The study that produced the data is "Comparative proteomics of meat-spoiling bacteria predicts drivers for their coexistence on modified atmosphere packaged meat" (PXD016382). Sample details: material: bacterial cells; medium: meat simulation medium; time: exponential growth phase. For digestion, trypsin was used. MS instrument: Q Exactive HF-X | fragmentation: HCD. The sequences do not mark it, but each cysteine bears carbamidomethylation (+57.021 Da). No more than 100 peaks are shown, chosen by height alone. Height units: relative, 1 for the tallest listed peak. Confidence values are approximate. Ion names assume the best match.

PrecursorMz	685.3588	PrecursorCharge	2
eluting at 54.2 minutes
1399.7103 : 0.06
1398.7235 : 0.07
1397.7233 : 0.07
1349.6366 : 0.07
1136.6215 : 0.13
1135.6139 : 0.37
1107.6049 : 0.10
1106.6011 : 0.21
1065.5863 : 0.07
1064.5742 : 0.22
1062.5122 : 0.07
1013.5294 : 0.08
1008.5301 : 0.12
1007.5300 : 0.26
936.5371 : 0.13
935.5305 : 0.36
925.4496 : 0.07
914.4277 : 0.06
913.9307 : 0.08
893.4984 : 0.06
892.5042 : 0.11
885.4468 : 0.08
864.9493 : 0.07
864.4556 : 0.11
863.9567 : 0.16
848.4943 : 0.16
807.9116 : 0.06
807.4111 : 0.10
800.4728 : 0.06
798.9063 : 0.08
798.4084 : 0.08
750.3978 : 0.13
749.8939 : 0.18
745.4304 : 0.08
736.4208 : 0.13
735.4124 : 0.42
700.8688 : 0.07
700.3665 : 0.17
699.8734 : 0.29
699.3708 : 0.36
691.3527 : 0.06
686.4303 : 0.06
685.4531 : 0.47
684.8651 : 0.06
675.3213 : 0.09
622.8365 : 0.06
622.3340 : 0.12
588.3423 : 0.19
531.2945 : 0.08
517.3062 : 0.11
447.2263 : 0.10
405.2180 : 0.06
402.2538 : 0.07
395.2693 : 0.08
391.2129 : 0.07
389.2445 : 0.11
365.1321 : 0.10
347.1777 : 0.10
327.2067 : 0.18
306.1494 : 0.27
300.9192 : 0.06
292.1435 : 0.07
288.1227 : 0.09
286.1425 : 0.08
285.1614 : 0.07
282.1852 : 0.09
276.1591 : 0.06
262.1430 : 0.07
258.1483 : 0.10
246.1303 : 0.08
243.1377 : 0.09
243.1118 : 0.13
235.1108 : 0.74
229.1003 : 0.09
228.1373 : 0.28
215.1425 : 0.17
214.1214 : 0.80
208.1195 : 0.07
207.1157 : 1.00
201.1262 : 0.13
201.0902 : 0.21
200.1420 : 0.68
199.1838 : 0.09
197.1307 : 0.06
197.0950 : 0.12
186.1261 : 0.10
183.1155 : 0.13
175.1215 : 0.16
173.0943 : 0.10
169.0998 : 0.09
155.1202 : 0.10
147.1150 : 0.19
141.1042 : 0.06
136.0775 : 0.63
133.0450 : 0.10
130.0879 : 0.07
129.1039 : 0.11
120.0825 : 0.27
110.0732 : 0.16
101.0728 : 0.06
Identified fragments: 147.1150 is y1 +K, 276.1591 is y2 +E, 389.2445 is y3 +I, 517.3062 is y4 +Q, 588.3423 is y5 +A, 735.4124 is y6 +F, 848.4943 is y7 +I, 935.5305 is y8 +S, 1064.5742 is y9 +E, 1135.6139 is y10 +A, 235.1108 is b2 +AY, 306.1494 is b3 +A, 129.1039 is y1-H2O, 130.0879 is y1-NH3, 258.1483 is y2-H2O, 207.1157 is a2, 288.1227 is internal AES, 347.1777 is internal FAQ, 101.0728 is Imm-Q, 120.0825 is Imm-F, 136.0775 is Imm-Y, 208.1195 is a2+i, 736.4208 is y6+i, 936.5371 is y8+i, 1065.5863 is y9+i, 1136.6215 is y10+i
Assignment: AYAESIFAQIEK
Match confidence: fairly confident
Close rivals: none found
Share of listed intensity explained: 39% | Bond coverage: 10 of 11 | Neutral mass: 1368.703 Da | Stretches of unproven order: A1-Y2
Further peaks fit a co-eluting peptide: VNIIDTPGHVDFTIEVQR/3 at m/z 685.04, with 175.1215 is y1, 214.1214 is b2, 327.2067 is b3, 402.2538 is y3, 531.2945 is y4, 745.4304 is y6, 892.5042 is y7, 1007.5300 is y8, 1106.6011 is y9